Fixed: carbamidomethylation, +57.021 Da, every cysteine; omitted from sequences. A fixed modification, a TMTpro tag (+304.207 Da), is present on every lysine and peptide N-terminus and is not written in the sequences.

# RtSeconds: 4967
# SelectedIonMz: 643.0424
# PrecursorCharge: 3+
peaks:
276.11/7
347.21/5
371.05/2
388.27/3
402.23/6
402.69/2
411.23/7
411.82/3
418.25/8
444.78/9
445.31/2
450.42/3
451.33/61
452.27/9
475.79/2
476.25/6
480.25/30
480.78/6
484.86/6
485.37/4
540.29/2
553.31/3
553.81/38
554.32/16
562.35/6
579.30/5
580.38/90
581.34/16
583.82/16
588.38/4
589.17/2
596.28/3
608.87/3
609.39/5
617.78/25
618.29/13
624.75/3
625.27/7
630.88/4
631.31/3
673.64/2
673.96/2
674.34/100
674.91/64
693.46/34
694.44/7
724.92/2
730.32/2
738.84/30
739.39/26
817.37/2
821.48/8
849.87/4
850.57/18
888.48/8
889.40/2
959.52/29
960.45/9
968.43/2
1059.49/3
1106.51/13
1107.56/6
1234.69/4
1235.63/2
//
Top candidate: IGLGNEAFQLEK - 99%
Intensity explained: 69%
Backbone bonds with an ion: 8 of 11
Protein match: Putative amino acid permease (KY5_1538c, A0A291Q4Y2)
Protein positions: 503-514
Stretches of unproven order: G2-L3, G4-E6
Matched peaks: 451.33 [y1], 580.38 [y2], 693.46 [y3], 347.21 [y3^2], 821.48 [y4], 411.23 [y4^2], 484.86 [y5^2], 418.25 [b1], 588.38 [b3], 888.48 [b6], 444.78 [b6^2], 959.52 [b7], 480.25 [b7^2], 1106.51 [b8], 553.81 [b8^2], 1234.69 [b9], 617.78 [b9^2], 674.34 [b10^2], 738.84 [b11^2], 562.35 [y2-H2O], 608.87 [b9-H2O^2], 452.27 [y1 M+1], 581.34 [y2 M+1], 694.44 [y3 M+1], 889.40 [b6 M+1], 960.45 [b7 M+1], 1107.56 [b8 M+1], 1235.63 [b9 M+1]

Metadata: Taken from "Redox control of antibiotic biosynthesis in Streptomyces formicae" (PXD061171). Source organism: Streptomyces formicae. Experimental condition: material: whole-cell biomass; medium: SFM agar; time: 5 days growth. Proteolytic enzyme: trypsin. The measurements used Orbitrap Eclipse as the mass spectrometer and CID for fragmentation. Fragment masses are of low resolution, good to about 0.5 m/z.